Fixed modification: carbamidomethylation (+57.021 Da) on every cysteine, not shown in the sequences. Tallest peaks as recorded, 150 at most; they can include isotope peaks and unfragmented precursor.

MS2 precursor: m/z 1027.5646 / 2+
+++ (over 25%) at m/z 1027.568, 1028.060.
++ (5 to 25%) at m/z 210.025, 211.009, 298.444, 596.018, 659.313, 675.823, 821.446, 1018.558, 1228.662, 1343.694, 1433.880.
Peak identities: 659.31 -> y7, 1228.66 -> y12, 1343.69 -> y13 +D, 821.45 -> y16^2 +KGI, 1018.56 -> precursor-H2O^2, 1027.57 -> precursor^2
Assignment: LAVEKGIDLTQVKGTGPDGR (60%); else something unlisted (40%)
Measured neutral mass: 2053.115 Da

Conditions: The study covers Homo sapiens and Mus musculus. Digest: trypsin. Data acquired on Q Exactive.